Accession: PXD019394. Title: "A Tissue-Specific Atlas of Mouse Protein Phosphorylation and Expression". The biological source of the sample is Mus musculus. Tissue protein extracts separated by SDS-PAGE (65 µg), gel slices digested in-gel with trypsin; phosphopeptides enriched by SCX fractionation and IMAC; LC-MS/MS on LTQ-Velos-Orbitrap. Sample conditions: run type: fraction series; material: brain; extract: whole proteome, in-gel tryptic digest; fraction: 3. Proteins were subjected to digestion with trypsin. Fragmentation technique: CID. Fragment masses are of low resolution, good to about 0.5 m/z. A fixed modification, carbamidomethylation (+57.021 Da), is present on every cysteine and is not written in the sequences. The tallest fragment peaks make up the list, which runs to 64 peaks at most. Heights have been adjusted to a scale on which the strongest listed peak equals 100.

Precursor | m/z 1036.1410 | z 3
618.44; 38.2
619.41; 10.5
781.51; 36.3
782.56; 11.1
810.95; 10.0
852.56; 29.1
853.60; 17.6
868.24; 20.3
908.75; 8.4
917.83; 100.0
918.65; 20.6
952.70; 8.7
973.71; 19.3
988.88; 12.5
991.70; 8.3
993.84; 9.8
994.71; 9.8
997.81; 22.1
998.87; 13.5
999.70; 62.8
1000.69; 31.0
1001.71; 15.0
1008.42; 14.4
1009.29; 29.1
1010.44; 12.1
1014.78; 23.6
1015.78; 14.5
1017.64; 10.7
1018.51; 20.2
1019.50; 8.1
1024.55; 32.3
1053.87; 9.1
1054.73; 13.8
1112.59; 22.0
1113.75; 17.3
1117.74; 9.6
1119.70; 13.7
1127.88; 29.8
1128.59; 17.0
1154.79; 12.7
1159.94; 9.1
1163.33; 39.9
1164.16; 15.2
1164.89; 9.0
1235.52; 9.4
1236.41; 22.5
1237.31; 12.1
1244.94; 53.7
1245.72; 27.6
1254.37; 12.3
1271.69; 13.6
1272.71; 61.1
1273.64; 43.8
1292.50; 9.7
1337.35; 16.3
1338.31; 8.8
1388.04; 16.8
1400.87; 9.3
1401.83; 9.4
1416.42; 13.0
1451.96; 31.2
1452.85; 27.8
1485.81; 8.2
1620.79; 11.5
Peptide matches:
1. DIGEEMLQHAFEGYNVCIFAYGQTGAGK isolated at M+1 [fairly high]
Monoisotopic mass: 3104.4008 Da; Share of listed intensity explained: 58%; Cleavages seen: 14 of 27; Order taken from the database: D1-L7, Q8-A10, E12-Y14, G22-T24, G27-K28
Fragment assignments:
618.44; 38.2 "y7"
619.41; 10.5 "y7 isotope"
781.51; 36.3 "y8"
782.56; 11.1 "y8 isotope"
810.95; 10.0 "b14++"
852.56; 29.1 "y9"
853.60; 17.6 "unassigned"
868.24; 20.3 "b15++"
908.75; 8.4 "unassigned"
917.83; 100.0 "b16++ or y17++"
918.65; 20.6 "unassigned"
952.70; 8.7 "unassigned"
973.71; 19.3 "unassigned"
988.88; 12.5 "unassigned"
991.70; 8.3 "y18++"
993.84; 9.8 "unassigned"
994.71; 9.8 "unassigned"
997.81; 22.1 "b17++ or y27+++"
998.87; 13.5 "unassigned"
999.70; 62.8 "y10"
1000.69; 31.0 "y10 isotope"
1001.71; 15.0 "unassigned"
1008.42; 14.4 "unassigned"
1009.29; 29.1 "unassigned"
1010.44; 12.1 "unassigned"
1014.78; 23.6 "unassigned"
1015.78; 14.5 "unassigned"
1017.64; 10.7 "unassigned"
1018.51; 20.2 "unassigned"
1019.50; 8.1 "unassigned"
1024.55; 32.3 "unassigned"
1053.87; 9.1 "unassigned"
1054.73; 13.8 "unassigned"
1112.59; 22.0 "y11"
1113.75; 17.3 "y11 isotope"
1117.74; 9.6 "unassigned"
1119.70; 13.7 "unassigned"
1127.88; 29.8 "b19++"
1128.59; 17.0 "unassigned"
1154.79; 12.7 "unassigned"
1159.94; 9.1 "y21++"
1163.33; 39.9 "b20++"
1164.16; 15.2 "unassigned"
1164.89; 9.0 "unassigned"
1235.52; 9.4 "unassigned"
1236.41; 22.5 "unassigned"
1237.31; 12.1 "unassigned"
1244.94; 53.7 "b21++"
1245.72; 27.6 "unassigned"
1254.37; 12.3 "unassigned"
1271.69; 13.6 "b11"
1272.71; 61.1 "y12"
1273.64; 43.8 "y12 isotope"
1292.50; 9.7 "unassigned"
1337.35; 16.3 "b23++ or y24-H2O++"
1338.31; 8.8 "unassigned"
1388.04; 16.8 "b24++"
1400.87; 9.3 "unassigned"
1401.83; 9.4 "unassigned"
1416.42; 13.0 "b25++"
1451.96; 31.2 "b26++"
1452.85; 27.8 "unassigned"
1485.81; 8.2 "y14"
1620.79; 11.5 "b14"